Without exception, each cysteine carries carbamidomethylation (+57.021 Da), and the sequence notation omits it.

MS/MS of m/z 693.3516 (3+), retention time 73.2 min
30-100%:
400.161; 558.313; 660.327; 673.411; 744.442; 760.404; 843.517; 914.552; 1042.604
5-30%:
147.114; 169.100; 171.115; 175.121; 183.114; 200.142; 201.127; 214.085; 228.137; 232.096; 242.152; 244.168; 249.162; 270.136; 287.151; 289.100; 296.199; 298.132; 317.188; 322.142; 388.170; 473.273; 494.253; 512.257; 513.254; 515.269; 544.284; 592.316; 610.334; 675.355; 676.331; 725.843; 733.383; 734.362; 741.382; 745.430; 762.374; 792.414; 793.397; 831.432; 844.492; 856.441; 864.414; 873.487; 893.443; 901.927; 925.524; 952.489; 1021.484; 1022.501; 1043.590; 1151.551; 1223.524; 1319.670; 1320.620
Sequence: QWLTVMPAEETPHPWQK
Certainty: almost certain, 99%
Not ruled out: none close
Modifications: none
Molecular formula: C96H140N24O26S
Theoretical neutral mass: 2077.0091 Da
Intensity explained: 17%
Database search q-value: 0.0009
Protein match: Pentatricopeptide repeat-containing protein 1, mitochondrial (PTCD1, O75127)
Position in protein: 660-676
Measured neutral mass: 2077.033 Da
Order taken from the database: Q1-V5, E10-T11, P12-H13, P14-Q16
Fragment matches: 147.114 -> y(1), 558.313 -> y(4), 792.414 -> y(6), 1022.501 -> y(8), 1151.551 -> y(9), 660.327 -> y(11)++, 725.843 -> y(12)++, 856.441 -> b(7), 512.257 -> b(4)-NH3, 610.334 -> b(5)-H2O, 741.382 -> b(6)-H2O, 287.151 -> a(2)

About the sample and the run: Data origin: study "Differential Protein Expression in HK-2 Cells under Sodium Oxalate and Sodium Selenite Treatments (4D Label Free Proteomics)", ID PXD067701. Sampled organism(s): Homo sapiens. Sample conditions: strain: HK-2; material: cells. Enzyme used for proteolysis: trypsin. Instrument used: Q Exactive. Fragmentation used: HCD.